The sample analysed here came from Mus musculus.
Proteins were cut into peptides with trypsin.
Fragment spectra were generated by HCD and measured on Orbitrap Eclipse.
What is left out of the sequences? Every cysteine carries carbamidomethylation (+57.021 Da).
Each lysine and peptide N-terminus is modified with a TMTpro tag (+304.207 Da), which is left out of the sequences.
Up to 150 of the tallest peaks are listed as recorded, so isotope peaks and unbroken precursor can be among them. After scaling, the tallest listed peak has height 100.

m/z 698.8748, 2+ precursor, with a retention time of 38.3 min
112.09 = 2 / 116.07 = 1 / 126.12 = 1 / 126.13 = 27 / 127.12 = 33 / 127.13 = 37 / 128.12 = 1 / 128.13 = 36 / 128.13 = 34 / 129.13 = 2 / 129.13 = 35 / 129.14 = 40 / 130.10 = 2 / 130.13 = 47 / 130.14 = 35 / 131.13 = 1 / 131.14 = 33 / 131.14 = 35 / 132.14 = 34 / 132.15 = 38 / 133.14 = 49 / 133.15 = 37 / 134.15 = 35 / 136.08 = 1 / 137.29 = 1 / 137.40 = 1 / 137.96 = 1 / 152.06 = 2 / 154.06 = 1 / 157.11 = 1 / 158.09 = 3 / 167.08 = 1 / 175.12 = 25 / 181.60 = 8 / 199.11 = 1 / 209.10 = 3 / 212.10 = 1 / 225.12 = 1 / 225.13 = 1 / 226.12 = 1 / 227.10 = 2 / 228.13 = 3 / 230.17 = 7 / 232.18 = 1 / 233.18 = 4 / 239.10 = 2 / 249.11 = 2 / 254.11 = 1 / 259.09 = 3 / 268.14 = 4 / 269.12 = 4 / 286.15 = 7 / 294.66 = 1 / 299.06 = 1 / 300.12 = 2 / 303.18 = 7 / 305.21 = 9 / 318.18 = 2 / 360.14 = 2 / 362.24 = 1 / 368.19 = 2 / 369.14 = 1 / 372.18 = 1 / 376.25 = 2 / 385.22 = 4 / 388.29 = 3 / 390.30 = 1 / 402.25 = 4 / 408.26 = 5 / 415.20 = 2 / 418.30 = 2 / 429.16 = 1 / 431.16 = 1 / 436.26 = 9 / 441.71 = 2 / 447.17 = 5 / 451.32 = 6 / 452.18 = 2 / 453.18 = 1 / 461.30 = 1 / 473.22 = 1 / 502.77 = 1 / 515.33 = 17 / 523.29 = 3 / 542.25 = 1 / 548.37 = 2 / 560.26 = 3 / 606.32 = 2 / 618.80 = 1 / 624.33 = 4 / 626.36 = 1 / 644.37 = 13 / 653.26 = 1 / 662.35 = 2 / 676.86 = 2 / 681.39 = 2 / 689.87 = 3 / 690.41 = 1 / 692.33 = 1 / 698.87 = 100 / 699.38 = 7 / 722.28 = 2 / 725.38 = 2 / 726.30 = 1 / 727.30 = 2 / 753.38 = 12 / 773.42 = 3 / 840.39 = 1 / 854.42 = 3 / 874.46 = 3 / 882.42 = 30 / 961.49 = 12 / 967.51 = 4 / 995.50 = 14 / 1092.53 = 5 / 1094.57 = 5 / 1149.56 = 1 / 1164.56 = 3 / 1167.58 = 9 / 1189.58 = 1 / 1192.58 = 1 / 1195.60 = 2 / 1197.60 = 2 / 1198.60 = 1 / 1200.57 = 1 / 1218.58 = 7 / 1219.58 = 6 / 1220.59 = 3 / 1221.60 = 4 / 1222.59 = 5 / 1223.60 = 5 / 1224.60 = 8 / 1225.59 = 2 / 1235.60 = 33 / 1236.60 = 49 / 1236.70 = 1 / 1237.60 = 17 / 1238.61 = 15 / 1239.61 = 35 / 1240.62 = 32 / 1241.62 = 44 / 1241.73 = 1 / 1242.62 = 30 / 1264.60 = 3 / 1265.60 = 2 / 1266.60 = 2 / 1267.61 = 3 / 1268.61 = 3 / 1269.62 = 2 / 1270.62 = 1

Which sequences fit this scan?
MSTEEIVQR (confident, 99%)

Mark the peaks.
698.87 -> precursor²⁺, 133.14 -> tag reporter, 130.13 -> tag reporter, 129.14 -> tag reporter, 132.15 -> tag reporter, 133.15 -> tag reporter, 127.13 -> tag reporter, 128.13 -> tag reporter, 129.13 -> tag reporter, 131.14 -> tag reporter, 134.15 -> tag reporter, 130.14 -> tag reporter, 132.14 -> tag reporter, 128.13 -> tag reporter, 127.12 -> tag reporter, 131.14 -> tag reporter, 882.42 -> b5, 126.13 -> tag reporter, 175.12 -> y1, 515.33 -> y4, 995.50 -> b6, 644.37 -> y5, 961.49 -> y8, 753.38 -> b4, 305.21 -> cleaved tag, 436.26 -> b1, 286.15 -> y2-NH3, 303.18 -> y2, 699.38 -> precursor²⁺ 13C, 447.17 -> internal STEE, 1094.57 -> b7, 408.26 -> a1, 624.33 -> b3, 385.22 -> y3-NH3, 967.51 -> a6, 402.25 -> y3, 158.09 -> y1-NH3, 854.42 -> a5, 689.87 -> precursor-H2O²⁺, 874.46 -> y7, 523.29 -> b2, 773.42 -> y6, 360.14 -> internal TEE, 606.32 -> b3-H2O, 129.13 -> tag reporter, 725.38 -> a4, 112.09 -> Imm-R-NH3, 626.36 -> y5-H2O, 128.12 -> tag reporter, 157.11 -> y1-H2O, 131.13 -> tag reporter, 473.22 -> internal TEEI, 372.18 -> internal EEI, 126.12 -> tag reporter

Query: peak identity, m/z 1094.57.
You are looking at b7 at m/z 1094.57, which corresponds to the first 7 residues (MSTEEIV), charge 1+.